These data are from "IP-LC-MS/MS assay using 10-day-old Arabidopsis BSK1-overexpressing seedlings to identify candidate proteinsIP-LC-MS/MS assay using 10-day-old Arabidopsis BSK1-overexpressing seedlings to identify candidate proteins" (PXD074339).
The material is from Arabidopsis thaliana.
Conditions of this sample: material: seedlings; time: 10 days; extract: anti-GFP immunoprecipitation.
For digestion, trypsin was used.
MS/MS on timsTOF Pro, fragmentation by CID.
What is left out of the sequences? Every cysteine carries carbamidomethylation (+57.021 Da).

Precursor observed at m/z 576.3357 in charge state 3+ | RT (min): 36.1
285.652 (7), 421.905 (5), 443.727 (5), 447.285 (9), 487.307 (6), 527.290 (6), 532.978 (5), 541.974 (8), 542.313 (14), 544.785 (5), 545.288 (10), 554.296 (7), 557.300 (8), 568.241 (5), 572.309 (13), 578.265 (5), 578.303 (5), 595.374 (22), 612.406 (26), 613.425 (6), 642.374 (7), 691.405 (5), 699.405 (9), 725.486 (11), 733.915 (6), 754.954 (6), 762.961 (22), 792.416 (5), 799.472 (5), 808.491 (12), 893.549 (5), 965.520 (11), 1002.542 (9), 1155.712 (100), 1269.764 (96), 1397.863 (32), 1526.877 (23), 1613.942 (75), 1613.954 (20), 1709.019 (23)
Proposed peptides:
* LSEKNPAYVLPALRR (confident)
Formula: C78H131N23O21
Theoretical neutral mass: 1725.9890 Da
Matched intensity: 62%
Cleavages seen: 7 of 14
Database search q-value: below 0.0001
Observed mass: 1725.985 Da
Peak identities: b8-NH3^2 443.73, b5-H2O 554.30, b5 572.31, y5-NH3 595.37, y5 612.41, b12^2 642.37, y6 725.49, y13-H2O^2 754.95, b9 1002.54, y10 1155.71, y11 1269.76, y12 1397.86, y14 1613.94